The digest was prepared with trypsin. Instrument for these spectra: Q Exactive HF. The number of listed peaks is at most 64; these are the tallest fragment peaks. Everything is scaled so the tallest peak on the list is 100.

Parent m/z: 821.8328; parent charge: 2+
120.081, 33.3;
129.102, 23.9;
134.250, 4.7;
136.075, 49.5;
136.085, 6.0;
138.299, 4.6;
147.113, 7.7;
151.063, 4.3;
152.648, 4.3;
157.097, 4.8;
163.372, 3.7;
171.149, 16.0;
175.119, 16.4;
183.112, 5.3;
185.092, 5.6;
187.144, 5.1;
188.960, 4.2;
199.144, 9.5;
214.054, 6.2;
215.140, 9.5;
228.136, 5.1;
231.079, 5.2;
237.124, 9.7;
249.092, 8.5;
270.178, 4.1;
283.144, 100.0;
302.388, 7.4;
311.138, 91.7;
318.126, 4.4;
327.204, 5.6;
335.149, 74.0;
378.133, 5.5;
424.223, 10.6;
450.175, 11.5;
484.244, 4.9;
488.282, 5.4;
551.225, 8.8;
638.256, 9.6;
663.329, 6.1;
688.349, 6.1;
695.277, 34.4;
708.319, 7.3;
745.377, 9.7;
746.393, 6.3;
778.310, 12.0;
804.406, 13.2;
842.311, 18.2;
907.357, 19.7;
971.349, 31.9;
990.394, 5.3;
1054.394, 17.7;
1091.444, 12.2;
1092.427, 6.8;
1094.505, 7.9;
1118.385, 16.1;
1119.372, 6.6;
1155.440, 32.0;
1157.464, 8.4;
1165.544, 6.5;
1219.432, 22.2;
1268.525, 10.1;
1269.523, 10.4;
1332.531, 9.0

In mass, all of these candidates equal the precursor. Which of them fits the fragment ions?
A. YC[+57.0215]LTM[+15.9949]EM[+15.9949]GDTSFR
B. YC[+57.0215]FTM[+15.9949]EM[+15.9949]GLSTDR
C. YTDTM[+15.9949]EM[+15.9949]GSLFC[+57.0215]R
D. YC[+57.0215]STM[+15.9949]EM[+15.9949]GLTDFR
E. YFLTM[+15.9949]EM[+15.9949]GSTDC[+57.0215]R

It is E, YFLTM[+15.9949]EM[+15.9949]GSTDC[+57.0215]R. How many b and y ions match? 1 for A, 1 for B, 2 for C, 1 for D and 14 for E.

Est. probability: 0.99
Fragment assignments: {"175.119": "y1+", "335.149": "y2+", "450.175": "y3+", "551.225": "y4+", "638.256": "y5+", "695.277": "y6+", "842.311": "y7+", "971.349": "y8+", "1118.385": "y9+", "1219.432": "y10+", "1332.531": "y11+", "311.138": "b2+", "424.223": "b3+", "1092.427": "b9+", "318.126": "y2-NH3+", "778.310": "y7-CH4SO+", "907.357": "y8-CH4SO+", "1054.394": "y9-CH4SO+", "1155.440": "y10-CH4SO+", "1268.525": "y11-CH4SO+", "283.144": "a2+", "187.144": "int. LT-CO", "215.140": "int. LT", "231.079": "int. TM[+15.9949]-H2O", "249.092": "int. TM[+15.9949]", "378.133": "int. TM[+15.9949]E", "120.081": "imm F", "136.075": "imm Y", "1269.523": "y11-CH4SO+ 13C"}